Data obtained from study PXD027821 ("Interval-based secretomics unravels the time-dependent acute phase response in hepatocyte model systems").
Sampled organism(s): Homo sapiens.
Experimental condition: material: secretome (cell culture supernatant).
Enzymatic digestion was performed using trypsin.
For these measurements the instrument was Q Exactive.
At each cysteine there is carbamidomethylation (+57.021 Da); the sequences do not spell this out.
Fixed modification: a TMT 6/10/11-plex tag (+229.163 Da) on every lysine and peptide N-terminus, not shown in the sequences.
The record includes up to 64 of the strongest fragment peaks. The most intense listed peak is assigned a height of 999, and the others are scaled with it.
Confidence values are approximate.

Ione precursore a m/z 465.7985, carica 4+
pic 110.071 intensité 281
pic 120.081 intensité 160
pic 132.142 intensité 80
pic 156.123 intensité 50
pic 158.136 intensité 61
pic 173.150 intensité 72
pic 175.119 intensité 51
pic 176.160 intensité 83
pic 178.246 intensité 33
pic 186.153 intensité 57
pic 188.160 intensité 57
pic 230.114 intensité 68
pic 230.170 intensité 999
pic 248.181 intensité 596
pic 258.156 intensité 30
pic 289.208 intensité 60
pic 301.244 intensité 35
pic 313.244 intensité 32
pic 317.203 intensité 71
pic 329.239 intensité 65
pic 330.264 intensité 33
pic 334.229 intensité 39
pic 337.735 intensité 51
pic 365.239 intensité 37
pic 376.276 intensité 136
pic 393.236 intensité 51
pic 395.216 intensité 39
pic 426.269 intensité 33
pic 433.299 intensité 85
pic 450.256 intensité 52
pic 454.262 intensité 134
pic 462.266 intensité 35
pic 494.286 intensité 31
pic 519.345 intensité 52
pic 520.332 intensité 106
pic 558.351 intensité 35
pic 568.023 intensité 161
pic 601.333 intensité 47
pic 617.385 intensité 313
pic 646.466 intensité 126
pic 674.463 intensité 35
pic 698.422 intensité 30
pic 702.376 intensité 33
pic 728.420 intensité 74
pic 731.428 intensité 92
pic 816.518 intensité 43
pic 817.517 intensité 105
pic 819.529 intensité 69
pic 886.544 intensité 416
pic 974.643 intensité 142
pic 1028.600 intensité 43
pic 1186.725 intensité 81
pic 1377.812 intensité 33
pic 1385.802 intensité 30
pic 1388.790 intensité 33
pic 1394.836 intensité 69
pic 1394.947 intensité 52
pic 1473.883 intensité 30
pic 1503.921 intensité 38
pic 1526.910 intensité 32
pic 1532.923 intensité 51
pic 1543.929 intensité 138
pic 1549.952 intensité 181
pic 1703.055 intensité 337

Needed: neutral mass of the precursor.
Using (m/z − 1.00728) × 4, the mass is 1859.165 Da.

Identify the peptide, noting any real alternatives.
  SKPDKPSGK | 0.99

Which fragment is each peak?
ion	m/z
whole tag	230.170
b4	886.544
y4	617.385
y5	974.643
y1	376.276
a2	646.466
y3	520.332
y2	433.299
y7	1186.725
b1	317.203
a1	289.208
b2(2+)	337.735
b2	674.463